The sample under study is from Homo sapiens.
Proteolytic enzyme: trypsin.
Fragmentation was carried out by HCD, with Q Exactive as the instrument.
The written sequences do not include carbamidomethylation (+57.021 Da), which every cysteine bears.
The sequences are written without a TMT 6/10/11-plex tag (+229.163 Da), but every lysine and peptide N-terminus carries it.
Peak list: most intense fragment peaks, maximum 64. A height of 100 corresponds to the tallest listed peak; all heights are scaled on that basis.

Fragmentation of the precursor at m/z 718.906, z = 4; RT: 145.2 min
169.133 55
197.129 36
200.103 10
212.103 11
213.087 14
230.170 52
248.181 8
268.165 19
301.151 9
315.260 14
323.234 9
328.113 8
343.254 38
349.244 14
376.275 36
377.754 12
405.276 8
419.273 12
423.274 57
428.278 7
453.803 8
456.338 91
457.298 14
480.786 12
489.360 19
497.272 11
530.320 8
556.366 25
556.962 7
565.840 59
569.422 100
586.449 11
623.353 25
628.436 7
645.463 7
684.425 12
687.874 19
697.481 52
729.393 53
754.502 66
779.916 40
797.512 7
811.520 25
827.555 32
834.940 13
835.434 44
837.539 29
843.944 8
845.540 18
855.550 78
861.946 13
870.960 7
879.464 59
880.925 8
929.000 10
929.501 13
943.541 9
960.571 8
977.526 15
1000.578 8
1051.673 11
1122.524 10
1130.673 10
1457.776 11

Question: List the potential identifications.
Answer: ILLQGTPVAQM(+15.99)TEDAVDAERLK [90%]

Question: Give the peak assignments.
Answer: 569.422 b3 | 456.338 b2 | 855.550 b6 | 754.502 b5 | 565.840 y8(2+) | 423.274 y5(2+) | 169.133 internal-PV-CO | 729.393 y11-H2O(2+) | 230.170 intact tag | 697.481 b4 | 343.254 b1 | 197.129 internal-PV | 376.275 y1 | 827.555 a6 | 837.539 b6-H2O | 623.353 y9(2+) | 268.165 internal-PVA | 687.874 y10(2+) | 489.360 y2 | 845.540 y5 | 315.260 a1 | 480.786 y6(2+) | 1051.673 b8 | 1457.776 y11-H2O | 1130.673 y8 | 200.103 internal-AQ | 943.541 y6-NH3 | 323.234 y3(2+) | 530.320 y7(2+) | 960.571 y6 | 645.463 y3 | 628.436 y3-NH3

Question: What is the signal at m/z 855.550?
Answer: The ion observed at m/z 855.550 is b6. It represents the first 6 residues (ILLQGT), charge 1+.

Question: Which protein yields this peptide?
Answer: Complement C3 (C3, P01024), residues 980 to 1001.